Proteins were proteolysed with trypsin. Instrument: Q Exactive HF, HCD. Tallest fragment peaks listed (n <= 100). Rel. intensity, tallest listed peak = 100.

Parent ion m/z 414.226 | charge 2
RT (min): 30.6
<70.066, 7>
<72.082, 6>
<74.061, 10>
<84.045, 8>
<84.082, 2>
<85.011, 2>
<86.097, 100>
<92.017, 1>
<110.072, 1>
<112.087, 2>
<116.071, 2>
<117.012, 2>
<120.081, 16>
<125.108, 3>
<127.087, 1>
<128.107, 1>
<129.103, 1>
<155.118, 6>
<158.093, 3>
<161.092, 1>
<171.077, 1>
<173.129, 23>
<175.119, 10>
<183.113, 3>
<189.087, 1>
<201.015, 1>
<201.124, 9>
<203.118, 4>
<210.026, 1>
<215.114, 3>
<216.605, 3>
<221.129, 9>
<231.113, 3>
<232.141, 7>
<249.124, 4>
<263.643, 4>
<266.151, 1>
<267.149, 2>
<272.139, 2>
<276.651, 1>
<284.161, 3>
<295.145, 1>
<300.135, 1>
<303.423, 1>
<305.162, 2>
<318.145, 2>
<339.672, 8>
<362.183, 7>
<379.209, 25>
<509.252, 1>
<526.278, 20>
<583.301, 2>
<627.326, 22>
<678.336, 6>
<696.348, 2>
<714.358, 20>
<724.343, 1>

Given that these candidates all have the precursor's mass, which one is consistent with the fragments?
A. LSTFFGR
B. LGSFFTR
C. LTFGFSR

LSTFFGR (A). b and y ions matched to peaks: 8 for A, 2 for B and 2 for C.

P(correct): 99%
Assigned peaks:
* 74.06 = immonium T
* 86.10 = immonium L/I
* 112.09 = immonium R-NH3
* 120.08 = immonium F
* 158.09 = y(1)-NH3
* 161.09 = internal ST-CO
* 171.08 = internal ST-H2O
* 173.13 = a(2)
* 175.12 = y(1)
* 183.11 = b(2)-H2O
* 189.09 = internal ST
* 201.12 = b(2)
* 215.11 = y(2)-NH3
* 221.13 = internal TF-CO
* 231.11 = internal TF-H2O
* 232.14 = y(2)
* 249.12 = internal TF
* 263.64 = y(4)^2
* 267.15 = internal FF-CO
* 284.16 = b(3)-H2O
* 295.15 = internal FF
* 305.16 = y(5)-H2O^2
* 362.18 = y(3)-NH3
* 379.21 = y(3)
* 509.25 = y(4)-NH3
* 526.28 = y(4)
* 627.33 = y(5)
* 696.35 = y(6)-H2O
* 714.36 = y(6)